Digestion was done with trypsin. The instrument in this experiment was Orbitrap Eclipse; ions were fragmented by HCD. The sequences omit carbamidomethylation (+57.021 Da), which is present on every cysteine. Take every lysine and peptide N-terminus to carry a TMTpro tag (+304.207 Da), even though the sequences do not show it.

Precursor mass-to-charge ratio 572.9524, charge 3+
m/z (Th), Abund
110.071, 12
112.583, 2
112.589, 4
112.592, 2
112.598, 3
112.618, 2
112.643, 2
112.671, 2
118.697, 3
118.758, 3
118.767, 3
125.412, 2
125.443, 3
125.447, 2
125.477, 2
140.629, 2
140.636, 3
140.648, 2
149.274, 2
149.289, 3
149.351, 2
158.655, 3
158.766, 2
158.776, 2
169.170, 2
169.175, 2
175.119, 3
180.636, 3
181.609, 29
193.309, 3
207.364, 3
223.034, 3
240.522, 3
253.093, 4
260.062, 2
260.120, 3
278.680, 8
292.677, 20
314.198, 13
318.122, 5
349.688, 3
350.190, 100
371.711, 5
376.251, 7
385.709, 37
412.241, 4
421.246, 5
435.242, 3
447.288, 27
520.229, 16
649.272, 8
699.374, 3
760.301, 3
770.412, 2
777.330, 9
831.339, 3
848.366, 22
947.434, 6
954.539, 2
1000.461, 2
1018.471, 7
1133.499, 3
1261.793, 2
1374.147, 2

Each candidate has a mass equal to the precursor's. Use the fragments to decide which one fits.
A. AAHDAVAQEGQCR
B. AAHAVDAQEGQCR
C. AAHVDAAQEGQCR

Option A: AAHDAVAQEGQCR. b and y ion matches: 16 for A, 10 for B and 10 for C.

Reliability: almost certain, 99%
Peak identities:
110.071  immonium H
175.119  y1
253.093  int. HD
292.677  b3++
318.122  y2-NH3
350.190  b4++
376.251  b1
385.709  b5++
435.242  b6++
447.288  b2
520.229  y4
649.272  y5
699.374  b4
760.301  y6-NH3
770.412  b5
777.330  y6
831.339  y7-NH3
848.366  y7
947.434  y8
1000.461  y9-H2O
1018.471  y9
1133.499  y10